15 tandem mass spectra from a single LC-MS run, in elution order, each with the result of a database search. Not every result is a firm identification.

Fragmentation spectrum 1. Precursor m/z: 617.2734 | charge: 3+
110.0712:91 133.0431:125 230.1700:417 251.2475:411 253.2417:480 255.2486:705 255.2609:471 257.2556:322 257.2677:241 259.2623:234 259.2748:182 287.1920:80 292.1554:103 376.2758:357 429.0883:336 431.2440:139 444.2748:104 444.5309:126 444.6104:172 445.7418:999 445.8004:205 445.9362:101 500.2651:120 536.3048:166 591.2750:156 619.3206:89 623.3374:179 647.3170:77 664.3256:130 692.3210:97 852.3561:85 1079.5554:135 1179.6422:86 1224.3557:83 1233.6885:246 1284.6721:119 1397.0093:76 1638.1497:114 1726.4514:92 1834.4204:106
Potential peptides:
- [TMT6plex]-GGSC[Carbamidomethyl]TC[Carbamidomethyl]TNC[Carbamidomethyl]SC[Carbamidomethyl]K[TMT6plex] - 0.90
Elemental formula: C64[13C]8H122N20[15N]2O26S4
Theoretical neutral mass: 1848.7993 Da
Precursor error: -0.5 ppm
Explained intensity: 23%
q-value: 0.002
Species: Cyprinodon variegatus
Precursor neutral mass: 1848.798 Da
Specificity: one end was not made by the enzyme
Order not fixed by the main ion series: G2-S3, T7-C9
Fragment annotation: 230.1700: whole tag; 376.2758: y1; 623.3374: y3; 536.3048: y2; 591.2750: b4; 431.2440: b3; 664.3256: a5; 133.0431: Imm-C(cam); 692.3210: b5; 852.3561: b6; 287.1920: b1

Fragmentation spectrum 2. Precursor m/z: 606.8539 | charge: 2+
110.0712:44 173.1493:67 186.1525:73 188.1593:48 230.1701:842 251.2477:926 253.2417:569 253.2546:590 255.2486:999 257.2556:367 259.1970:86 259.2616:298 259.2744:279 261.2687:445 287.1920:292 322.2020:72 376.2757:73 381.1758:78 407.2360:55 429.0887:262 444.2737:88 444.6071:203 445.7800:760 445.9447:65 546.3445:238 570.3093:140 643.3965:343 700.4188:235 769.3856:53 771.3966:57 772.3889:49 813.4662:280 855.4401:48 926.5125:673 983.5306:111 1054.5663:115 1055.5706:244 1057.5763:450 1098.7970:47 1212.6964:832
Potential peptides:
- [TMT6plex]-GP[Oxidation]P[Oxidation]GPP[Oxidation]GK[TMT6plex] - 0.75
- other - 0.25
Precursor neutral mass: 1211.693 Da
Fragment annotation: 230.1701: whole tag; 1212.6964: precursor; 926.5125: y7; 643.3965: y4; 287.1920: b1; 813.4662: y6; 546.3445: y3; 700.4188: y5; 570.3093: b4; 259.1970: a1; 381.1758: internal P[Oxidation]P[Oxidation]GP; 376.2757: y1; 322.2020: y4++; 407.2360: y6++

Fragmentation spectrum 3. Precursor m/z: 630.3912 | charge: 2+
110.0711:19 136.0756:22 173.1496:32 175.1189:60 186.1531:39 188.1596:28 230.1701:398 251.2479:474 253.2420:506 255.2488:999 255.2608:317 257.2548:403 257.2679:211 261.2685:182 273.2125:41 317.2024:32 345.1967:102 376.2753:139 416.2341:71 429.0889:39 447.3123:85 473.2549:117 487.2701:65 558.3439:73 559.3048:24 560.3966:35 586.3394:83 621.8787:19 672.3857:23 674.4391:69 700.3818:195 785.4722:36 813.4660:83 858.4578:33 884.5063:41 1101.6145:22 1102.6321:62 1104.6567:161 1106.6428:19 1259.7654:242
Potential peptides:
- [TMT6plex]-ADAVNLAK[TMT6plex] - 0.98
Elemental formula: C50[13C]8H100N12[15N]2O16
Theoretical neutral mass: 1258.7651 Da
Precursor error: +2.2 ppm
Explained intensity: 30%
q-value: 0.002
Precursor neutral mass: 1258.768 Da
Specificity: one end was not made by the enzyme
Order not fixed by the main ion series: A1-D2
Fragment annotation: 230.1701: whole tag; 1259.7654: precursor; 700.3818: b5; 376.2753: y1; 447.3123: y2; 586.3394: b4; 813.4660: b6; 558.3439: a4; 416.2341: b2; 674.4391: y4; 487.2701: b3; 884.5063: b7; 273.2125: a1; 785.4722: a6; 560.3966: y3; 672.3857: a5; 621.8787: precursor-NH3++

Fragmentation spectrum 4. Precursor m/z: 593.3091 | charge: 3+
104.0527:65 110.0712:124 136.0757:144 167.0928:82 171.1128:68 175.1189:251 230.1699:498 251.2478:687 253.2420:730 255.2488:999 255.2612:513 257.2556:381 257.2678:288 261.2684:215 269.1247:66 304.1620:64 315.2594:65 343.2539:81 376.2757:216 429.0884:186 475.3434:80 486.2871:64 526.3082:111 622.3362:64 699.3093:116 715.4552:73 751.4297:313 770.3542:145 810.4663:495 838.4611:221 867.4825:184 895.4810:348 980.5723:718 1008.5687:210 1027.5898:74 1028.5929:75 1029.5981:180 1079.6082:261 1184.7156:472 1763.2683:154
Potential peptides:
- [TMT6plex]-DIVH[Carbamidomethyl]SGLAYTMER - 0.70
- other - 0.30
Precursor neutral mass: 1776.905 Da
Fragment annotation: 980.5723: a7; 230.1699: whole tag; 810.4663: a5; 895.4810: b6; 751.4297: b4; 1079.6082: b8; 175.1189: y1; 838.4611: b5; 1008.5687: b7; 867.4825: a6; 770.3542: y6; 136.0757: Imm-Y; 110.0712: Imm-H; 699.3093: y5; 104.0527: Imm-M; 304.1620: y2

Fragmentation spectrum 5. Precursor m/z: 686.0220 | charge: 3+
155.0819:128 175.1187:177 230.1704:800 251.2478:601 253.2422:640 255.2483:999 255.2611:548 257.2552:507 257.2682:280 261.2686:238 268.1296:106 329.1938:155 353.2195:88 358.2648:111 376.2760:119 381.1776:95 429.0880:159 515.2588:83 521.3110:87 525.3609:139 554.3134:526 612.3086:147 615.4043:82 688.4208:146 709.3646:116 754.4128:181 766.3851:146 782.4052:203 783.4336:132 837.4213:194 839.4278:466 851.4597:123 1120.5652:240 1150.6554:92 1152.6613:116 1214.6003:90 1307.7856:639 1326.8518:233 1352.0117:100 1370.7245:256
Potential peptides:
- [TMT6plex]-GPP[Oxidation]GPMGPP[Oxidation]GLAGPPGEPGR - 0.65
- other - 0.35
Precursor neutral mass: 2055.044 Da
Fragment annotation: 230.1704: whole tag; 554.3134: b4; 839.4278: b7; 1120.5652: y12; 782.4052: b6; 837.4213: y9; 754.4128: a6; 175.1187: y1; 329.1938: y3; 612.3086: y6; 766.3851: y8; 709.3646: y7; 268.1296: internal PP[Oxidation]G; 381.1776: internal PPGE; 515.2588: y5

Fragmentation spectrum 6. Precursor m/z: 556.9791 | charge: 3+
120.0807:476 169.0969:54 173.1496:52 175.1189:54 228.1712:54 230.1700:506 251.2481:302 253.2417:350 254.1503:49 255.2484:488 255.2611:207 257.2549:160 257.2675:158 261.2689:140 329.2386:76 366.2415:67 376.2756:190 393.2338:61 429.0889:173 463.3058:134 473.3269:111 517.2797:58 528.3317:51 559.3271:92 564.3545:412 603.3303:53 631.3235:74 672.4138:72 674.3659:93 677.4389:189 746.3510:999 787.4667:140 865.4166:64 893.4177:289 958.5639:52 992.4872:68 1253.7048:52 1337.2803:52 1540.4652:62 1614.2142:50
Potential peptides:
- [TMT6plex]-Q[Deamidated]TGNDFVITSK[TMT6plex] - 0.55
- [TMT6plex]-QTGN[Deamidated]DFVITSK[TMT6plex] - 0.45
The fragments leave the site open.
Species: Cyprinodon variegatus
Precursor neutral mass: 1667.915 Da
Fragment annotation, taking the likeliest candidate: 746.3510: b5; 230.1700: whole tag; 120.0807: Imm-F; 564.3545: y3; 893.4177: b6; 376.2756: y1; 677.4389: y4; 463.3058: y2; 631.3235: b4; 992.4872: b7; 517.2797: b3; 603.3303: a4

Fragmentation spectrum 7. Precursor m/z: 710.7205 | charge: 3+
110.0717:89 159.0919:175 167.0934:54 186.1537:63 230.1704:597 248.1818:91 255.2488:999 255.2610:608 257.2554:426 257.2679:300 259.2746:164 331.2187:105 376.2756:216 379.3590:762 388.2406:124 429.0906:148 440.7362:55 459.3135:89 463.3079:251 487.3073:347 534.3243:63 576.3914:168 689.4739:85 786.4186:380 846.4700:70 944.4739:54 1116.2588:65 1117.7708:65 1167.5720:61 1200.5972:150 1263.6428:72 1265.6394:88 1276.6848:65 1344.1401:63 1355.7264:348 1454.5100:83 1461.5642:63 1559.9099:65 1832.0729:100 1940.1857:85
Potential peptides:
- [TMT6plex]-TGVPSDPSNNN[Deamidated]GALISK[TMT6plex] - 0.60
- [TMT6plex]-TGVPSDPSNN[Deamidated]NGALISK[TMT6plex] - 0.15
- [TMT6plex]-TGVPSDPSN[Deamidated]NNGALISK[TMT6plex] - 0.15
Species: Cyprinodon variegatus
Precursor neutral mass: 2129.140 Da
Fragment annotation, taking the likeliest candidate: 230.1704: whole tag; 786.4186: b6; 487.3073: b3; 463.3079: y2; 376.2756: y1; 576.3914: y3; 388.2406: b2; 331.2187: b1; 459.3135: a3; 689.4739: y4

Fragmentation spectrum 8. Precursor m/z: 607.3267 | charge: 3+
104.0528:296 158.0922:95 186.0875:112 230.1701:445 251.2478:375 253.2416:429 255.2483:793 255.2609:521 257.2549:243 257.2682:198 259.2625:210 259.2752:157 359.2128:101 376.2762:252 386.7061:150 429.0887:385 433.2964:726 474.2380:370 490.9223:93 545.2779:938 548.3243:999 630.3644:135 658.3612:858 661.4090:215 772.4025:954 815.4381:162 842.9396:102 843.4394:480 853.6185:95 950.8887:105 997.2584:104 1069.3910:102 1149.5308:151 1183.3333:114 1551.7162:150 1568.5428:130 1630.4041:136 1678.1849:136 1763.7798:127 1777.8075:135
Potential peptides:
- [TMT6plex]-EDAINAMNALN[Deamidated]GK[TMT6plex] - 0.90
Elemental formula: C71[13C]8H132N18[15N]2O26S
Theoretical neutral mass: 1818.9551 Da
Precursor error: +1.7 ppm
Explained intensity: 57%
Species: Cyprinodon variegatus
Precursor neutral mass: 1818.958 Da
Order not fixed by the main ion series: M7-A9
Fragment annotation: 548.3243: y3; 772.4025: b5; 545.2779: b3; 658.3612: b4; 433.2964: y2; 843.4394: b6; 230.1701: whole tag; 474.2380: b2; 104.0528: Imm-M; 376.2762: y1; 661.4090: y4; 630.3644: a4; 186.0875: internal NA; 359.2128: b1; 158.0922: internal NA-CO

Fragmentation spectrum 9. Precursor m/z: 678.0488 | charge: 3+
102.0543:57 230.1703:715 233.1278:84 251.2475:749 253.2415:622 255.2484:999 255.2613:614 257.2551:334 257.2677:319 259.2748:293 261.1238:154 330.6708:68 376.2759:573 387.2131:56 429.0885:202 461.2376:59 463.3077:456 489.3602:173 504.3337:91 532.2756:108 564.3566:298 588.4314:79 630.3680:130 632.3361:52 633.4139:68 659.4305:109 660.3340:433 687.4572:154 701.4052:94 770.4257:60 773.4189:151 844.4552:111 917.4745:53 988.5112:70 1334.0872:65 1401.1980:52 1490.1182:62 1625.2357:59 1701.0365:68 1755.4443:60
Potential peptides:
- [TMT6plex]-AC[Carbamidomethyl]AQLALGADNEVLK[TMT6plex] isolated at M+1 - 0.98
Elemental formula: C82[13C]8H153N21[15N]2O27S
Theoretical neutral mass: 2030.1236 Da
Explained intensity: 28%
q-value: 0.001
Species: Cyprinodon variegatus
Precursor neutral mass: 2031.125 Da (M+1 peak)
Order not fixed by the main ion series: A1-C2, L7-E12
Fragment annotation: 230.1703: whole tag; 376.2759: y1; 660.3340: b4; 489.3602: y2; 773.4189: b5; 844.4552: b6; 532.2756: b3; 588.4314: y3; 461.2376: b2; 102.0543: Imm-E; 632.3361: a4

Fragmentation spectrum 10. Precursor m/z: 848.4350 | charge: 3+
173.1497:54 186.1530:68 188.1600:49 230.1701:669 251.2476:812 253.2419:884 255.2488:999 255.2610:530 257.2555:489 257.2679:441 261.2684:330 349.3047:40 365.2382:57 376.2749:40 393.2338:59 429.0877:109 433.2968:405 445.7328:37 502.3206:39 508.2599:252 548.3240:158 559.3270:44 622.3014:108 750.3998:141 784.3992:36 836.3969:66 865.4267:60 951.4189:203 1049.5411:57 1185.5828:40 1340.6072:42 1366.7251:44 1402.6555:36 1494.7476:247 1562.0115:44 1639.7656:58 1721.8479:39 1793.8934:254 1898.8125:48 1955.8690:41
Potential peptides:
- [TMT6plex]-YDNVDDAK[TMT6plex]DALDAMN[Deamidated]GK[TMT6plex] - 0.99
Elemental formula: C100[13C]12H178N23[15N]3O38S
Theoretical neutral mass: 2542.2830 Da
Precursor error: +0.1 ppm
Explained intensity: 34%
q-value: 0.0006
Precursor neutral mass: 2542.283 Da
Order not fixed by the main ion series: V4-D5, A7-D9, A10-L11, A13-M14
Fragment annotation: 230.1701: whole tag; 433.2968: y2; 1793.8934: b12; 508.2599: b2; 1494.7476: b9; 951.4189: b6; 548.3240: y3; 750.3998: y5; 622.3014: b3; 836.3969: b5; 865.4267: y6; 393.2338: b1; 1049.5411: y8; 365.2382: a1; 376.2749: y1

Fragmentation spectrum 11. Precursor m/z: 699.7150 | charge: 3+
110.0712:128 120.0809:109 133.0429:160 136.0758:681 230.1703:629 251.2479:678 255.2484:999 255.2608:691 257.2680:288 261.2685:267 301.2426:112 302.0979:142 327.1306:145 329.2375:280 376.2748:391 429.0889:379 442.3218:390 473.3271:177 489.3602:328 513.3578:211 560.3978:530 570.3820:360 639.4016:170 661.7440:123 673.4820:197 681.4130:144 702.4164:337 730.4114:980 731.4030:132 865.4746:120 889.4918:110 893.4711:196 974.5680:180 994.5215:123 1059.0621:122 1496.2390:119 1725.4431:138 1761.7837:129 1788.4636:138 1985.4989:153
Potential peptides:
- [TMT6plex]-VIAGC[Carbamidomethyl]YTEN[Deamidated]GEIALK[TMT6plex] - 0.90
Elemental formula: C87[13C]8H155N19[15N]2O29S
Theoretical neutral mass: 2096.1229 Da
Precursor error: +0.1 ppm
Explained intensity: 54%
Species: Cyprinodon variegatus
Precursor neutral mass: 2096.123 Da
Order not fixed by the main ion series: N9-E11
Fragment annotation: 730.4114: b5; 136.0758: Imm-Y; 230.1703: whole tag; 560.3978: y3; 376.2748: y1; 442.3218: b2; 570.3820: b4; 702.4164: a5; 489.3602: y2; 329.2375: b1; 513.3578: b3; 673.4820: y4; 893.4711: b6; 974.5680: y7; 133.0429: Imm-C(cam); 302.0979: internal EN[Deamidated]G; 994.5215: b7; 865.4746: a6; 301.2426: a1

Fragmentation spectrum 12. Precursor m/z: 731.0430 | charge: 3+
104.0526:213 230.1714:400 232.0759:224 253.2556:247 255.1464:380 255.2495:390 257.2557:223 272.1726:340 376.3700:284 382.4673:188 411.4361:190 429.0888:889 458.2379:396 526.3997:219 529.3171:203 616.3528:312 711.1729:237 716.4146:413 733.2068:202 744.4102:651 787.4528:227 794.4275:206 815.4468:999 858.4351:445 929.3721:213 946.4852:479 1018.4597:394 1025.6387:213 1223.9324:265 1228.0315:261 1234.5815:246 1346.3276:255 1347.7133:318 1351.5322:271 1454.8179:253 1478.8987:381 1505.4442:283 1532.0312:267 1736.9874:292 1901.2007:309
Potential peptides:
- [TMT6plex]-GIESQAMLLC[Carbamidomethyl]ASIEGEPR isolated at M+1 - 0.99
Elemental formula: C89[13C]4H157N24[15N]O31S2
Theoretical neutral mass: 2189.1023 Da
Explained intensity: 44%
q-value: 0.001
Species: Cyprinodon variegatus
Precursor neutral mass: 2190.107 Da (M+1 peak)
Order not fixed by the main ion series: G1-E3, A11-E14, G15-E16, P17-R18
Fragment annotation: 815.4468: b6; 744.4102: b5; 946.4852: b7; 858.4351: y8; 716.4146: a5; 230.1714: whole tag; 458.2379: y4; 1018.4597: y9; 255.1464: y2-NH3; 272.1726: y2; 616.3528: b4; 787.4528: a6; 104.0526: Imm-M; 529.3171: b3

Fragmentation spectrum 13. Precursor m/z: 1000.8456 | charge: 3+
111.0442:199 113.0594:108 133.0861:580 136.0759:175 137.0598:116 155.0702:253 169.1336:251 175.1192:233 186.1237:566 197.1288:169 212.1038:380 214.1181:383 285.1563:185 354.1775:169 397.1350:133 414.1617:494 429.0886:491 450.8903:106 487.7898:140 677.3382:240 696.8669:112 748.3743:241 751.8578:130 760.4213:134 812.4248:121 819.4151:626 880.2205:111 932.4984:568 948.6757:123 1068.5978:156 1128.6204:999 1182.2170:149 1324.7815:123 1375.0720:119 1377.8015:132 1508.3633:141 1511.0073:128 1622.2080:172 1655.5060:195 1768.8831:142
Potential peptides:
- NVASLGGNVVSAYPNSDLNPVLAAGSC[Carbamidomethyl]VVR - 0.90
Elemental formula: C128H210N38O43S
Theoretical neutral mass: 2999.5135 Da
Precursor error: +0.5 ppm
Explained intensity: 59%
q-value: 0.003
Precursor neutral mass: 2999.515 Da
Order not fixed by the main ion series: N1-V2, S4-V9, V10-Y13, P14-N19, P20-V21, G25-V29
Fragment annotation: 1128.6204: y11; 819.4151: y8; 932.4984: y9; 186.1237: a2; 414.1617: internal PNSD; 214.1181: b2; 212.1038: internal PN; 169.1336: internal PV-CO; 748.3743: y7; 677.3382: y6; 175.1192: y1; 285.1563: b3; 136.0759: Imm-Y; 197.1288: internal PV; 354.1775: b4-H2O; 1768.8831: y17; 812.4248: b9

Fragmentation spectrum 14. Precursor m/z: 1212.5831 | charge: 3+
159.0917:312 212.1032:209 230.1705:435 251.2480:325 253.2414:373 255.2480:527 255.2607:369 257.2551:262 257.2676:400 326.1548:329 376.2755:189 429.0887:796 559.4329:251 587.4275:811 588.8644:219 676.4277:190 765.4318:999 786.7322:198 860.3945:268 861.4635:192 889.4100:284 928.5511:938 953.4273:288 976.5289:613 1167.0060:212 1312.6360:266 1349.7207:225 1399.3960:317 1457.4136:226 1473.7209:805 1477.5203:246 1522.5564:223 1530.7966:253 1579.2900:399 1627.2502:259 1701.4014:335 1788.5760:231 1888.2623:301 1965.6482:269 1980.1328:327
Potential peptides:
- [TMT6plex]-K[TMT6plex]PEDWDEDMDGEWEPPMIPNPEYK[TMT6plex] isolated at M+1 - 0.90
Elemental formula: C155[13C]12H243N32[15N]3O51S2
Theoretical neutral mass: 3633.7252 Da
Explained intensity: 44%
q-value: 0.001
Species: Cyprinodon variegatus
Precursor neutral mass: 3634.727 Da (M+1 peak)
Order not fixed by the main ion series: P2-D4, W5-D8, M9-D10, G11-E12, W13-I18, P19-N20, P21-Y23
Fragment annotation: 765.4318: y4; 928.5511: b4; 587.4275: b1; 1473.7209: b8; 976.5289: y6; 230.1705: whole tag; 326.1548: internal PPM; 159.0917: Imm-W; 953.4273: b12++; 860.3945: b10++; 559.4329: a1; 861.4635: y5-H2O; 376.2755: y1

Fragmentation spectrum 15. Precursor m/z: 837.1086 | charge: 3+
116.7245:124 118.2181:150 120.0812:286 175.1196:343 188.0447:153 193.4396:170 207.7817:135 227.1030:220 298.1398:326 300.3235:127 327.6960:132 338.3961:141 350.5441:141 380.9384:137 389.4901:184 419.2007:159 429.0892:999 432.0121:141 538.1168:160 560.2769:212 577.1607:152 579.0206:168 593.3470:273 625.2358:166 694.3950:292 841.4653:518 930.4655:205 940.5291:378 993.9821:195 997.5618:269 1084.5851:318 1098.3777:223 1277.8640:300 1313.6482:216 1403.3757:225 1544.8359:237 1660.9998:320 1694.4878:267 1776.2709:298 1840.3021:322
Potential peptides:
- [TMT6plex]-TVYTFVGSPEAVVEGALNAAQ[Deamidated]R - 0.35
- [TMT6plex]-TVYTFVGSPEAVVEGALN[Deamidated]AAQR - 0.35
- other - 0.30
Precursor neutral mass: 2508.304 Da
Fragment annotation, taking the likeliest candidate: 841.4653: b5; 940.5291: b6; 175.1196: y1; 298.1398: internal PEA; 1084.5851: b8; 694.3950: b4; 120.0812: Imm-F; 593.3470: b3; 997.5618: b7; 560.2769: y5; 930.4655: y9

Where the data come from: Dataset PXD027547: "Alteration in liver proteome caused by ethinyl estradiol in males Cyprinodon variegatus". Sample from Cyprinodon variegatus. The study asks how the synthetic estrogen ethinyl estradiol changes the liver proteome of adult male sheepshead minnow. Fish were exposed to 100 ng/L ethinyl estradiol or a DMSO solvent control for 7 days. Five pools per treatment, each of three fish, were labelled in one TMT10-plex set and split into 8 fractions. The proteins had been digested by trypsin. MS/MS acquired on LTQ Orbitrap Elite.